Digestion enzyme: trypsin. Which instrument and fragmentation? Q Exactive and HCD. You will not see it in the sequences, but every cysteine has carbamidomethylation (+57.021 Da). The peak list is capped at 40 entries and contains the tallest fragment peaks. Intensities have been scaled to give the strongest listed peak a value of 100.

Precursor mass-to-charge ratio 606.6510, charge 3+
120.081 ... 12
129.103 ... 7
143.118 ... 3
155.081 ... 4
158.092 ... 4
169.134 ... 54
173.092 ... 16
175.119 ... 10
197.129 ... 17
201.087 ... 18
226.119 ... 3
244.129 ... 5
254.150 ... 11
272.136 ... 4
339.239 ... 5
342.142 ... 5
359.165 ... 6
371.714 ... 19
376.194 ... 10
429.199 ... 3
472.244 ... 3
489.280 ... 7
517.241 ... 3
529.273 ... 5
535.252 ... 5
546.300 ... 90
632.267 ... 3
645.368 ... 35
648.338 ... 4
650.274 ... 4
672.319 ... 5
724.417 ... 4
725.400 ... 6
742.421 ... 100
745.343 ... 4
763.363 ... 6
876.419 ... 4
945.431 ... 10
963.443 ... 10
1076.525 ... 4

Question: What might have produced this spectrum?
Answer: AEIDKDGFSIPVGISNR (almost certain)

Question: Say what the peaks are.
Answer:
120.081,immonium F
158.092,y1-NH3
169.134,internal PV-CO
173.092,a2
175.119,y1
197.129,internal PV
201.087,b2
244.129,internal DK
254.150,internal PVG
272.136,y2-NH3
359.165,y3-NH3
371.714,y7^2
376.194,y3
429.199,b4
472.244,internal IDKD
489.280,y4
529.273,y5-NH3
546.300,y5
645.368,y6
672.319,b6
724.417,y7-H2O
725.400,y7-NH3
742.421,y7
876.419,b8
945.431,b9-H2O
963.443,b9
1076.525,b10

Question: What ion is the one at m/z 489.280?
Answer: m/z 489.280 is due to y4, that is, the last 4 residues (ISNR), charge 1+.